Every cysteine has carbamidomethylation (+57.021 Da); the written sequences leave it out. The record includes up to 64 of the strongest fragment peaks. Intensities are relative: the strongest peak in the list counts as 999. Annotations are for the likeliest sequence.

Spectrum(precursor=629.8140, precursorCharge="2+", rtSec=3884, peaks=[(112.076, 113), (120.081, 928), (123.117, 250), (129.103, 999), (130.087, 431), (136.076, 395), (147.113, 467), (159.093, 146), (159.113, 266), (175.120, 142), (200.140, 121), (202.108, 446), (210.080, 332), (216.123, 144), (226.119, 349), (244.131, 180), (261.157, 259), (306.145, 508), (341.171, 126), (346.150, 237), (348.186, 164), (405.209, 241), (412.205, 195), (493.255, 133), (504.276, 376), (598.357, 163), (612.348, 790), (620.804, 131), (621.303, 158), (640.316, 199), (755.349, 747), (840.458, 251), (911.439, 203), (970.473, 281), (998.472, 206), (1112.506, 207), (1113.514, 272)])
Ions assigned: 129.10 -> y1-H2O, 120.08 -> F immonium, 755.35 -> b5, 147.11 -> y1, 130.09 -> y1-NH3, 504.28 -> y5, 970.47 -> a8, 1113.51 -> b9 13C, 261.16 -> y2, 405.21 -> y4, 1112.51 -> b9, 998.47 -> b8, 911.44 -> b7, 640.32 -> b4, 244.13 -> y2-NH3, 348.19 -> y3, 621.30 -> prec-NH3 2+, 493.26 -> b3, 620.80 -> prec-H2O 2+
Putative peptide: (ac)-RFFFDVGSNK
Certainty: likely
Measured neutral mass: 1257.613 Da

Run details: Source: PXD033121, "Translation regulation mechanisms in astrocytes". The analysed material came from Mus musculus. Proteins were subjected to digestion with trypsin. Instrument: Q Exactive HF; fragmentation: HCD.